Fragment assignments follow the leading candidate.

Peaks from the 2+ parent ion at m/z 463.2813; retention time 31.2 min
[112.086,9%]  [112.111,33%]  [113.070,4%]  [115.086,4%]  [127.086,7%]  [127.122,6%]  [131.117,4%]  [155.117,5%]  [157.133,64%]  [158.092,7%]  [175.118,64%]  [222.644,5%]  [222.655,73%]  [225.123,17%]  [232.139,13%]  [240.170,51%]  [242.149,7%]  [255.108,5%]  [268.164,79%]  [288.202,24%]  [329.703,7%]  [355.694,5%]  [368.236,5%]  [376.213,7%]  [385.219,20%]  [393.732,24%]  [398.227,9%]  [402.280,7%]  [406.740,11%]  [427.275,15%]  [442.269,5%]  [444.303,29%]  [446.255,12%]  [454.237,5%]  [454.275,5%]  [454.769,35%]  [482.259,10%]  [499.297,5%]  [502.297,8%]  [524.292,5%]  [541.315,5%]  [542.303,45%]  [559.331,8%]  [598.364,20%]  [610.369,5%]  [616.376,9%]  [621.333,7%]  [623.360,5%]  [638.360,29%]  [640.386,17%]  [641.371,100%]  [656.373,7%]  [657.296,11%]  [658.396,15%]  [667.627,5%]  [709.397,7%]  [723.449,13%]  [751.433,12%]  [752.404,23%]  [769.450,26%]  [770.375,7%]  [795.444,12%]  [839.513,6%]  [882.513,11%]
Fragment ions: 175.12 -> y_1; 288.20 -> y_2; 444.30 -> y_3; 559.33 -> y_4; 658.40 -> y_5; 329.70 -> y_5 2+; 393.73 -> y_6 2+; 268.16 -> b_2; 482.26 -> b_4; 638.36 -> b_5; 158.09 -> y_1-NH3; 427.28 -> y_3-NH3; 541.32 -> y_4-H2O; 542.30 -> y_4-NH3; 640.39 -> y_5-H2O; 641.37 -> y_5-NH3; 385.22 -> y_6-NH3 2+; 621.33 -> b_5-NH3; 112.11 -> a_1; 240.17 -> a_2; 610.37 -> a_5; 454.28 -> p-H2O 2+; 454.77 -> p-NH3 2+; 112.09 -> R-NH3 immonium
Matches:
* [+26.0157]-LQVDRLR, 70%
* anything else, 30%
Neutral mass: 924.548 Da

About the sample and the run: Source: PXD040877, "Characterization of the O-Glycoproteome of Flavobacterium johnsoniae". The sample is from Flavobacterium johnsoniae UW101. Sample details: strain: UW101; extract: SDS-PAGE gel bands, trypsin digest. Proteolysis was carried out with trypsin. Spectrometer: Orbitrap Fusion Lumos.